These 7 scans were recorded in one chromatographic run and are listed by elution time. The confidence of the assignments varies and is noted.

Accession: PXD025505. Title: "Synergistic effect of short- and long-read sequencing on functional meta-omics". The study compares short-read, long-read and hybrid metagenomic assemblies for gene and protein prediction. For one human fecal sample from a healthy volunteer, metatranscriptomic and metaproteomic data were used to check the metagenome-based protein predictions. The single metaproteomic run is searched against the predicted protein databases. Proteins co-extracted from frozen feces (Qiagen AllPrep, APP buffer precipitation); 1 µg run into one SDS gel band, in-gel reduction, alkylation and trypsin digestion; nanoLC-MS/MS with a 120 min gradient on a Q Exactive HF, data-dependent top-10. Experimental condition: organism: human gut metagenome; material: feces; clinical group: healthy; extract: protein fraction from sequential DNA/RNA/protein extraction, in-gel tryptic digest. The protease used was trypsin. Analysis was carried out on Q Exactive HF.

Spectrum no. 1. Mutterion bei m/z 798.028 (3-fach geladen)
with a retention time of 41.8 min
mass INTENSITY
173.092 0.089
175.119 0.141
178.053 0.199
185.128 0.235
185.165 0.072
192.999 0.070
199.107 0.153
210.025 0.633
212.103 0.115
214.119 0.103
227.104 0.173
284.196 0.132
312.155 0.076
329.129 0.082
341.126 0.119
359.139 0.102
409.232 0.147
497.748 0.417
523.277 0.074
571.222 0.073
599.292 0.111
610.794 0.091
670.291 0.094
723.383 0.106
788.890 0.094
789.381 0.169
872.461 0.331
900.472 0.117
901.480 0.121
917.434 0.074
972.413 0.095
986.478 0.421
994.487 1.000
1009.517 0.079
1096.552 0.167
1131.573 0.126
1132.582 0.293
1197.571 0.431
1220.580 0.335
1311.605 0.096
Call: EAPTC(cam)PDVSTNPEPC(pam)SLNPHR
Estimated probability: 40%
Runners-up: anything else 60%
Ion assignments: 175.119 = y1, 409.232 = y3, 523.277 = y4, 723.383 = y6, 994.487 = y8, 497.748 = y8^2, 1220.580 = y10, 610.794 = y10^2, 917.434 = y16^2, 173.092 = a2, 312.155 = internal PDV, 341.126 = internal PTC(cam)-H2O, 359.139 = internal PTC(cam)

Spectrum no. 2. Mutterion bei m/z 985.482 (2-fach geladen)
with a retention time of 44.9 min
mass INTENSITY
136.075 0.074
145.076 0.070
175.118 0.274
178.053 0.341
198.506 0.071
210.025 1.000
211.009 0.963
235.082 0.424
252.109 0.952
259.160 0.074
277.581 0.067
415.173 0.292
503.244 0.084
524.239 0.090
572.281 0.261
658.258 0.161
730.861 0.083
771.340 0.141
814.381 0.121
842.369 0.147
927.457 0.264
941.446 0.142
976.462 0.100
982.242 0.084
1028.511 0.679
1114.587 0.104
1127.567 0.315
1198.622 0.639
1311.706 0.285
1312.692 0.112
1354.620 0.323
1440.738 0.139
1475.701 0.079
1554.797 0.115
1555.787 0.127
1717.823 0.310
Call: NHYNELAVTLNQPANDR isolated at M+1
Estimated probability: 99%
Calculated mass: 1967.9450 Da; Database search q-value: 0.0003
Ion assignments: 175.118 = y1, 572.281 = y5, 814.381 = y7, 927.457 = y8, 1028.511 = y9, 1127.567 = y10, 1198.622 = y11, 1311.706 = y12, 1440.738 = y13, 1554.797 = y14, 1717.823 = y15, 252.109 = b2, 415.173 = b3, 658.258 = b5, 771.340 = b6, 842.369 = b7, 941.446 = b8, 235.082 = b2-NH3, 976.462 = precursor-NH3^2, 136.075 = imm. Y

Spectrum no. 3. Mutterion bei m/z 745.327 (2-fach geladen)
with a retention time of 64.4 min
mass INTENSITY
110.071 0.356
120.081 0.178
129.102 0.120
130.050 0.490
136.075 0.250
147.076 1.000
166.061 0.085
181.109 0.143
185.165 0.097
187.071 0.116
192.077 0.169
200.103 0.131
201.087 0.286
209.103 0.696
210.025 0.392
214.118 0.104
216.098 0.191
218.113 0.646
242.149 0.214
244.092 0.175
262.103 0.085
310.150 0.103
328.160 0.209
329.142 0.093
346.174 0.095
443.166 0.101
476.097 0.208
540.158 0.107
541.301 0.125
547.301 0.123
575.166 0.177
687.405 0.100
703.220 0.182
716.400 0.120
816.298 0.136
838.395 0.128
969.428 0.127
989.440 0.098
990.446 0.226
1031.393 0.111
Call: GDAEFMDYANIDK isolated at M+1
Estimated probability: 65%
Runners-up: anything else 35%
Ion assignments: 838.395 = y7, 969.428 = y8, 244.092 = b3, 129.102 = y1-H2O, 216.098 = a3, 120.081 = imm. F, 136.075 = imm. Y

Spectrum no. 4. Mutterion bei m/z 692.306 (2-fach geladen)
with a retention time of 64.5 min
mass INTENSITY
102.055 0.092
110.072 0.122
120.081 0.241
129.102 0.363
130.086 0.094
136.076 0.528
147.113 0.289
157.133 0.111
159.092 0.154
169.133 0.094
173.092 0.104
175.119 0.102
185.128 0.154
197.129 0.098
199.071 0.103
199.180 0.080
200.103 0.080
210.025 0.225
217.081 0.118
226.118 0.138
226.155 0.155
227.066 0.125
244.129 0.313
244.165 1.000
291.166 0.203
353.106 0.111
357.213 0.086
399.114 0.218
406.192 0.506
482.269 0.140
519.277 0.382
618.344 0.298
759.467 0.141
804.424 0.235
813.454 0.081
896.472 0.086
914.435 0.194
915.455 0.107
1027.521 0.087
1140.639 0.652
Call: EDGDYWVLN(deam)GSK
Estimated probability: 99%
Calculated mass: 1382.5990 Da; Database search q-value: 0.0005
Ion assignments: 147.113 = y1, 291.166 = y3, 406.192 = y4, 519.277 = y5, 618.344 = y6, 804.424 = y7, 129.102 = y1-H2O, 130.086 = y1-NH3, 227.066 = b2-H2O, 399.114 = b4-H2O, 102.055 = a1, 217.081 = a2, 136.076 = imm. Y, 159.092 = imm. W

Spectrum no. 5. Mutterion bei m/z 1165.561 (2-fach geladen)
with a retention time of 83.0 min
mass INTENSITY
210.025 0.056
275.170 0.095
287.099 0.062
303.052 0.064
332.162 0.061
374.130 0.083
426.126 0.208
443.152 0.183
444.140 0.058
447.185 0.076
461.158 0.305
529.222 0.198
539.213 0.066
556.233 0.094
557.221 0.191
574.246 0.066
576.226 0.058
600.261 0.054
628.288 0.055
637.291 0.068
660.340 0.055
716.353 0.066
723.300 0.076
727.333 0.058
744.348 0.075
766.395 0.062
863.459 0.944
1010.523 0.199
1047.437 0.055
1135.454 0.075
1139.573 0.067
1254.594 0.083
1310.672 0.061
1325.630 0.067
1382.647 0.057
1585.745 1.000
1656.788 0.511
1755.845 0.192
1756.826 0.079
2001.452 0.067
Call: SSGNDIVAPYADEFPGSTFVAGK isolated at M+1
Estimated probability: 99%
Calculated mass: 2328.0910 Da; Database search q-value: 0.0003
Ion assignments: 275.170 = y3, 766.395 = y8, 863.459 = y9, 1010.523 = y10, 1139.573 = y11, 1254.594 = y12, 1325.630 = y13, 1585.745 = y15, 1656.788 = y16, 1755.845 = y17, 461.158 = b5, 574.246 = b6, 744.348 = b8, 443.152 = b5-H2O, 444.140 = b5-NH3, 556.233 = b6-H2O, 557.221 = b6-NH3, 727.333 = b8-NH3, 716.353 = a8, 287.099 = internal GND, 374.130 = internal SGND, 447.185 = internal PYAD, 576.226 = internal PYADE, 723.300 = internal PYADEF

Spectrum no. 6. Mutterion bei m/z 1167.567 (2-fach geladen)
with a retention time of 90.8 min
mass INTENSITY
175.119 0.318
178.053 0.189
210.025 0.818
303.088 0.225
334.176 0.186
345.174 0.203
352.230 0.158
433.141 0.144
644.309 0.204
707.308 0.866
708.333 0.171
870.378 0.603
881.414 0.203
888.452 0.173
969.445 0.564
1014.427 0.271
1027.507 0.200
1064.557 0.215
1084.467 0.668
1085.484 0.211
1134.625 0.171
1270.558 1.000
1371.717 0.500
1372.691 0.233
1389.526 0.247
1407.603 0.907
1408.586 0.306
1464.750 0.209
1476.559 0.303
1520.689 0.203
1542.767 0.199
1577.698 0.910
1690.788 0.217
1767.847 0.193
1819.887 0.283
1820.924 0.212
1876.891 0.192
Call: SGSLIDAIGLHWDVYPSSC(pam)SR
Estimated probability: 70%
Runners-up: anything else 30%
Ion assignments: 175.119 = y1, 707.308 = y6, 870.378 = y7, 969.445 = y8, 1084.467 = y9, 1270.558 = y10, 1407.603 = y11, 1520.689 = y12, 1577.698 = y13, 1690.788 = y14, 881.414 = y15^2, 1876.891 = y16, 345.174 = b4, 644.309 = b7, 1064.557 = b11, 1464.750 = b14

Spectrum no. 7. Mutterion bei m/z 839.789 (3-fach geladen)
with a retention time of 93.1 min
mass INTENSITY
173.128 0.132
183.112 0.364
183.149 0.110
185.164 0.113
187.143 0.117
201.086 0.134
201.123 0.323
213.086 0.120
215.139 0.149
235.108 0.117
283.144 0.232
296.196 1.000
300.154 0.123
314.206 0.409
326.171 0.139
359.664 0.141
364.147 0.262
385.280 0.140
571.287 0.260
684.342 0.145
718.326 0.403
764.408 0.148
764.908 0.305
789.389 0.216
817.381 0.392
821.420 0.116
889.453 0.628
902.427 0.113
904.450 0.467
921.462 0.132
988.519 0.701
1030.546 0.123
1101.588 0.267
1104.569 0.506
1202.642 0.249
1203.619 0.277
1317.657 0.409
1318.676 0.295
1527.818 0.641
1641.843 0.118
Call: VTLVYAEVNPLDTIVGQTATHFK isolated at M+1
Estimated probability: 90%
Calculated mass: 2515.3322 Da; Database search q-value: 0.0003
Ion assignments: 889.453 = y8, 988.519 = y9, 1101.588 = y10, 1202.642 = y11, 1317.657 = y12, 1527.818 = y14, 764.408 = y14^2, 1641.843 = y15, 821.420 = y15^2, 201.123 = b2, 314.206 = b3, 183.112 = b2-H2O, 296.196 = b3-H2O, 173.128 = a2, 187.143 = internal TL-CO, 201.086 = internal AE, 215.139 = internal TL, 235.108 = internal YA, 300.154 = internal AEV, 326.171 = internal PLD, 364.147 = internal YAE, 764.908 = y14^2 isotope